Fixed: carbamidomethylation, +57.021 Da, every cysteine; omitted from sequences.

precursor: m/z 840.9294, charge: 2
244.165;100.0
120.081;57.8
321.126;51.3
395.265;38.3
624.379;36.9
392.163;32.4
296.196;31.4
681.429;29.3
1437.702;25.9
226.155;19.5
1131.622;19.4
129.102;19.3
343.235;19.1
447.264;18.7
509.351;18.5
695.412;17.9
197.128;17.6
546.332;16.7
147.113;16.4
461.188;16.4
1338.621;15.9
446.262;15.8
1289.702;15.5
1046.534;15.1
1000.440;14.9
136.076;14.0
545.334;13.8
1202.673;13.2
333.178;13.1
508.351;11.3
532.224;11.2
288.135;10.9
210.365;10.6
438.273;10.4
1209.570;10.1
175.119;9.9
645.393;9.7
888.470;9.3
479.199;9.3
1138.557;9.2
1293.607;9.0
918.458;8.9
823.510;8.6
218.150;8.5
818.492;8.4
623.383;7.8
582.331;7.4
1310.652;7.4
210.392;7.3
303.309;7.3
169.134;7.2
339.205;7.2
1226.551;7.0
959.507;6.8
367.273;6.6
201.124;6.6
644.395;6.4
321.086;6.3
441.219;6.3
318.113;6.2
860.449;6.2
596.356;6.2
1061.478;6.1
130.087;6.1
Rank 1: [+42.0106]-MFASAGQQHPQIVPK (confidence 99%)
Modifications: acetylation on the N-terminus
Chemical formula: C75H117N21O21S
Calculated mass: 1679.8454 Da
Precursor error: -0.7 ppm
Intensity explained: 53%
Bonds covered: 9 of 14
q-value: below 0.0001
Neutral mass: 1679.844 Da
Peak assignments:
244.165;100.0 y2
120.081;57.8 imm(F)
321.126;51.3 b2
395.265;38.3 ?
624.379;36.9 ?
392.163;32.4 b3
296.196;31.4 ?
681.429;29.3 y6
1437.702;25.9 b13
226.155;19.5 y2-H2O
1131.622;19.4 y10
129.102;19.3 y1-H2O
343.235;19.1 y3
447.264;18.7 ?
509.351;18.5 ?
695.412;17.9 ?
197.128;17.6 VP internal
546.332;16.7 ?
147.113;16.4 y1
461.188;16.4 b4-H2O
1338.621;15.9 b12
446.262;15.8 ?
1289.702;15.5 y12
1046.534;15.1 ?
1000.440;14.9 b9
136.076;14.0 ?
545.334;13.8 ?
1202.673;13.2 y11
333.178;13.1 ?
508.351;11.3 ?
532.224;11.2 b5-H2O
288.135;10.9 ?
210.365;10.6 ?
438.273;10.4 PQIV internal
1209.570;10.1 ?
175.119;9.9 ?
645.393;9.7 ?
888.470;9.3 ?
479.199;9.3 b4
1138.557;9.2 ?
1293.607;9.0 ?
918.458;8.9 ?
823.510;8.6 ?
218.150;8.5 ?
818.492;8.4 y7
623.383;7.8 ?
582.331;7.4 ?
1310.652;7.4 ?
210.392;7.3 ?
303.309;7.3 ?
169.134;7.2 VP-CO internal
339.205;7.2 PQI internal
1226.551;7.0 ?
959.507;6.8 ?
367.273;6.6 ?
201.124;6.6 ?
644.395;6.4 ?
321.086;6.3 ?
441.219;6.3 ?
318.113;6.2 ?
860.449;6.2 ?
596.356;6.2 ?
1061.478;6.1 ?
130.087;6.1 y1-NH3

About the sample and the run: The proteins underwent trypsin digestion. Fragmentation mode: HCD.